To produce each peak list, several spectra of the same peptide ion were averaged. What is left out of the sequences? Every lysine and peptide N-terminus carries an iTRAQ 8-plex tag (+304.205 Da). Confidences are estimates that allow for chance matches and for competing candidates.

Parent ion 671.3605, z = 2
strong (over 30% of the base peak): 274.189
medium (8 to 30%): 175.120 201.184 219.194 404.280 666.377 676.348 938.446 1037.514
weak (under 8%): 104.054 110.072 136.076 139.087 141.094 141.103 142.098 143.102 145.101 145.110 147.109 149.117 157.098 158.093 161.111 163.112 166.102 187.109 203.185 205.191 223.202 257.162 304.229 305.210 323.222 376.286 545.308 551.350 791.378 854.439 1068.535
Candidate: VFDMGVDVR (99%)
Monoisotopic mass: 1340.7065 Da | Explained intensity: 67% | From protein: Arabinose 5-phosphate isomerase KdsD (kdsD, P45395) | Residues: 261-269 | Order not shown by the fragments: V6-D7
What each peak is: 175.120 (y1+); 274.189 (y2+); 545.308 (y5+); 676.348 (y6+); 791.378 (y7+); 938.446 (y8+); 404.280 (b1+); 551.350 (b2+); 666.377 (b3+); 854.439 (b5+); 1068.535 (b7+); 158.093 (y1-NH3+); 257.162 (y2-NH3+); 376.286 (a1+); 157.098 (int(GV)); 104.054 (imm(M)); 305.210 (tag ion)

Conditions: Organism of origin: Escherichia coli. For these spectra the fragmentation method was HCD.